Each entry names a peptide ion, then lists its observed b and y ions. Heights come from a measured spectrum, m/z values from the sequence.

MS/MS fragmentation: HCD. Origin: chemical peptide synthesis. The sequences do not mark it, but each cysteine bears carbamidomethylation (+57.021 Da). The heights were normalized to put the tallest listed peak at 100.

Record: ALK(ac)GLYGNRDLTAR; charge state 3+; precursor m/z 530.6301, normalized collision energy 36
175.119 → 9 <y1+>
185.128 → 5 <b2+>
246.156 → 1 <y2+>
347.204 → 2 <y3+>
355.234 → 5 <b3+>
451.744 → 7 <y8++>
460.288 → 11 <y4+>
533.275 → 14 <y9++>
575.315 → 3 <y5+>
589.817 → 10 <y10++>
618.328 → 100 <y11++>
703.381 → 71 <y12++>
759.923 → 3 <y13++>

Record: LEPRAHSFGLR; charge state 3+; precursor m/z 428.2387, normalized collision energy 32
175.119 → 6 <y1+>
243.134 → 5 <b2+>
345.224 → 6 <y3+>
472.265 → 2 <y8++>
492.293 → 5 <y4+>
520.791 → 100 <y9++>
579.325 → 8 <y5+>
585.312 → 8 <y10++>
716.384 → 2 <y6+>
787.421 → 4 <y7+>

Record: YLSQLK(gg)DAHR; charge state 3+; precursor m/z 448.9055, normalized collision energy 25
175.119 → 5 <y1+>
192.111 → 1 <y3++>
277.155 → 11 <b2+>
312.178 → 4 <y2+>
370.694 → 3 <y5++>
383.215 → 4 <y3+>
424.237 → 4 <b6++>
427.236 → 8 <y6++>
491.265 → 4 <y7++>
498.242 → 11 <y4+>
517.269 → 2 <b8++>
534.781 → 100 <y8++>
591.323 → 29 <y9++>
740.380 → 8 <y5+>
853.464 → 8 <y6+>

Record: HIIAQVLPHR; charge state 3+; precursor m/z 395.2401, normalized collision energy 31
175.119 → 25 <y1+>
205.119 → 11 <y3++>
218.139 → 1 <b4++>
251.150 → 18 <b2+>
261.661 → 1 <y4++>
282.169 → 4 <b5++>
312.178 → 7 <y2+>
364.234 → 12 <b3+>
409.231 → 100 <y3+>
435.271 → 19 <b4+>
522.315 → 16 <y4+>
563.330 → 43 <b5+>
621.383 → 8 <y5+>
662.398 → 21 <b6+>
749.442 → 2 <y6+>
820.479 → 1 <y7+>

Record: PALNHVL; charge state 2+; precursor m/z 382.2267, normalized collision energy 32
132.102 → 8 <y1+>
169.097 → 45 <b2+>
231.170 → 13 <y2+>
267.145 → 73 <b5++>
282.181 → 19 <b3+>
316.679 → 6 <b6++>
368.229 → 36 <y3+>
396.224 → 63 <b4+>
482.272 → 11 <y4+>
533.283 → 100 <b5+>
595.356 → 10 <y5+>
632.352 → 3 <b6+>
666.393 → 25 <y6+>

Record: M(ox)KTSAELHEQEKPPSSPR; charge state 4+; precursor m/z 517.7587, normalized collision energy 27
276.138 → 9 <b2+>
320.674 → 100 <y6++>
431.218 → 18 <y11+++>
457.724 → 9 <b8++>
468.913 → 36 <y12+++>
509.249 → 45 <b13+++>
543.289 → 45 <y5+>
564.616 → 18 <y15+++>
577.794 → 27 <y10++>
598.299 → 45 <y16+++>
640.341 → 45 <y6+>
646.323 → 18 <y11++>
650.796 → 18 <b11++>
664.297 → 18 <b6+>
714.843 → 36 <b12++>
777.381 → 9 <b7+>

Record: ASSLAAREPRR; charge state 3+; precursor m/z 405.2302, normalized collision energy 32
159.076 → 14 <b2+>
175.119 → 56 <y1+>
214.640 → 100 <y3++>
246.108 → 2 <b3+>
359.193 → 2 <b4+>
392.730 → 5 <y6++>
428.249 → 19 <y7++>
484.791 → 19 <y8++>
520.286 → 22 <b10++>
528.307 → 56 <y9++>
557.315 → 2 <y4+>
571.823 → 61 <y10++>
657.368 → 8 <b7+>
786.410 → 14 <b8+>

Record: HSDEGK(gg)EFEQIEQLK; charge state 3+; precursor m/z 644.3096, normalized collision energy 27
147.113 → 30 <y1+>
225.098 → 20 <b2+>
260.197 → 23 <y2+>
340.125 → 15 <b3+>
384.667 → 23 <b6++>
388.255 → 22 <y3+>
449.188 → 37 <b7++>
469.168 → 18 <b4+>
517.298 → 63 <y4+>
517.779 → 14 <y8++>
522.723 → 30 <b8++>
526.189 → 19 <b5+>
587.244 → 32 <b9++>
630.382 → 74 <y5+>
651.273 → 25 <b10++>
703.370 → 8 <y10++>
707.815 → 19 <b11++>
731.880 → 10 <y11++>
758.441 → 91 <y6+>
768.327 → 27 <b6+>
772.337 → 15 <b12++>
836.366 → 12 <b13++>
853.915 → 7 <y13++>
887.483 → 100 <y7+>
892.908 → 9 <b14++>
897.370 → 50 <b7+>
1034.552 → 76 <y8+>
1044.438 → 11 <b8+>
1163.594 → 37 <y9+>
1173.481 → 8 <b9+>

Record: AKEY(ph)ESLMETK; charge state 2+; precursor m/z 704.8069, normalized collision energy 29
147.113 → 53 <y1+>
200.139 → 56 <b2+>
248.160 → 84 <y2+>
329.182 → 21 <b3+>
377.203 → 36 <y3+>
508.244 → 32 <y4+>
621.328 → 8 <y5+>
631.754 → 10 <b10++>
669.288 → 59 <y10++>
701.254 → 12 <b5+>
708.360 → 36 <y6+>
837.402 → 9 <y7+>
901.370 → 31 <b7+>
1032.411 → 26 <b8+>
1080.432 → 54 <y8+>
1161.453 → 51 <b9+>
1209.474 → 100 <y9+>
1262.501 → 13 <b10+>

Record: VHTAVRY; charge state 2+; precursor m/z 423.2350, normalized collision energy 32
182.081 → 2 <y1+>
237.135 → 47 <b2+>
332.698 → 6 <b6++>
338.182 → 5 <y2+>
373.701 → 31 <y6++>
409.219 → 1 <b4+>
437.251 → 3 <y3+>
508.288 → 23 <y4+>
609.336 → 100 <y5+>
746.394 → 7 <y6+>

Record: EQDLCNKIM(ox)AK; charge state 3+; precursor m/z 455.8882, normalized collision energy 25
147.113 → 2 <y1+>
218.150 → 3 <y2+>
258.108 → 1 <b2+>
303.686 → 3 <y5++>
360.707 → 16 <y6++>
365.185 → 6 <y3+>
440.723 → 78 <y7++>
478.269 → 8 <y4+>
497.265 → 34 <y8++>
554.778 → 100 <y9++>
606.364 → 2 <y5+>
618.807 → 3 <y10++>
720.407 → 4 <y6+>
880.438 → 3 <y7+>

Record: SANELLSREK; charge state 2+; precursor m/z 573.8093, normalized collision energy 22
147.113 → 20 <y1+>
159.076 → 13 <b2+>
273.119 → 7 <b3+>
276.155 → 8 <y2+>
402.162 → 35 <b4+>
432.257 → 12 <y3+>
437.753 → 4 <y7++>
494.775 → 100 <y8++>
500.757 → 3 <b9++>
515.246 → 26 <b5+>
519.289 → 56 <y4+>
530.293 → 16 <y9++>
628.330 → 11 <b6+>
632.373 → 75 <y5+>
745.457 → 55 <y6+>
871.463 → 16 <b8+>
874.499 → 18 <y7+>
988.542 → 19 <y8+>
1000.506 → 26 <b9+>

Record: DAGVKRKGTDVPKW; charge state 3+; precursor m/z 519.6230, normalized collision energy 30
187.071 → 14 <b2+>
205.097 → 90 <y1+>
244.093 → 14 <b3+>
333.192 → 10 <y2+>
343.161 → 4 <b4+>
378.230 → 4 <b7++>
430.245 → 17 <y3+>
457.264 → 6 <b9++>
514.778 → 34 <b10++>
529.313 → 10 <y4+>
543.806 → 4 <y9++>
564.312 → 86 <b11++>
607.854 → 17 <y10++>
612.838 → 33 <b12++>
657.388 → 4 <y11++>
676.886 → 100 <b13++>
685.899 → 59 <y12++>
802.409 → 1 <y7+>
1028.548 → 13 <b10+>
1127.617 → 24 <b11+>

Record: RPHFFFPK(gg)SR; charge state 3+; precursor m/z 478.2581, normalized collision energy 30
175.119 → 8 <y1+>
196.114 → 2 <b3++>
254.161 → 11 <b2+>
262.151 → 4 <y2+>
269.648 → 21 <b4++>
301.174 → 30 <y4++>
343.182 → 17 <b5++>
374.709 → 5 <y5++>
391.220 → 26 <b3+>
416.716 → 3 <b6++>
448.243 → 1 <y6++>
504.289 → 9 <y3+>
538.288 → 25 <b4+>
586.312 → 3 <b8++>
590.307 → 2 <y8++>
601.342 → 100 <y4+>
685.357 → 29 <b5+>
748.410 → 21 <y5+>
832.425 → 9 <b6+>
895.478 → 12 <y6+>
1042.547 → 3 <y7+>